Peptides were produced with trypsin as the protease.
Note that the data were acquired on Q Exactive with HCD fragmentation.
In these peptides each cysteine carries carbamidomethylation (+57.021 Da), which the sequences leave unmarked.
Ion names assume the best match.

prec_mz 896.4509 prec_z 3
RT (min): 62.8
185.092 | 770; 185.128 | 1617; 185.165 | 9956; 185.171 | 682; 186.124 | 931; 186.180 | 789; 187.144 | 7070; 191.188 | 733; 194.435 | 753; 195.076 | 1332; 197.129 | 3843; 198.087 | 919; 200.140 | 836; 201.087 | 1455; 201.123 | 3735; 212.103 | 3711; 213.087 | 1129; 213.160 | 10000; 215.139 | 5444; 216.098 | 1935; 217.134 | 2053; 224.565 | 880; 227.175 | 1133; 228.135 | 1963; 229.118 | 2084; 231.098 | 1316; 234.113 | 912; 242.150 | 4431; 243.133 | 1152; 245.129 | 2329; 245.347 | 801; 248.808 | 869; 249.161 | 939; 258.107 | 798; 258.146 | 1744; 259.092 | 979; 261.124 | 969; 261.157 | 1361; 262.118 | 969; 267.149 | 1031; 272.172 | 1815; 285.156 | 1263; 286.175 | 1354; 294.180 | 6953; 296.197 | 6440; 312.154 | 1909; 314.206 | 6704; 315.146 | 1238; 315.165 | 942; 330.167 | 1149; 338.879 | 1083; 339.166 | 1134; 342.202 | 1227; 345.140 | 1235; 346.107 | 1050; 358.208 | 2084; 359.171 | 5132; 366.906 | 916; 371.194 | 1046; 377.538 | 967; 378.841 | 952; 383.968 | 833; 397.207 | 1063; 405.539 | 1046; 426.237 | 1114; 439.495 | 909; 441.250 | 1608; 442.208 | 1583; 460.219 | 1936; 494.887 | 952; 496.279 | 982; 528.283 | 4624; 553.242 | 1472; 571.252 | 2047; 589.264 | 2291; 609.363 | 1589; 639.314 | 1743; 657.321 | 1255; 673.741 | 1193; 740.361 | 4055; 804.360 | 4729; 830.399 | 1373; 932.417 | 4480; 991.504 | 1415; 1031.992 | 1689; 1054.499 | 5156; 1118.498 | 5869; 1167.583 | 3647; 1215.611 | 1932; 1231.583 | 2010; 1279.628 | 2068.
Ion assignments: 213.160 is b2 | 185.165 is a2 | 294.180 is y2 | 314.206 is b3 | 296.197 is b3-H2O | 1118.498 is y8 | 1054.499 is y8-CH4SO | 359.171 is internal PFN | 804.360 is y6 | 528.283 is y4 | 932.417 is y7 | 740.361 is y6-CH4SO | 1167.583 is y9-CH4SO | 589.264 is internal PFNTE | 1231.583 is y9 | 460.219 is internal PFNT | 639.314 is y5-H2O | 441.250 is y3 | 609.363 is b6-H2O | 286.175 is internal TIA | 657.321 is y5 | 345.140 is internal NTE | 371.194 is internal ELQ
Potential peptides:
1. IVTIAEPFNTELQLWQM[+15.9949]ESFFK	very high
Modifications: oxidation on M17 | Formula: C126H187N27O36S | Theoretical neutral mass: 2686.3353 Da | Error: -1.6 ppm | Cleavages seen: 10 of 21 | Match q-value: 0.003 | Precursor neutral mass: 2686.331 Da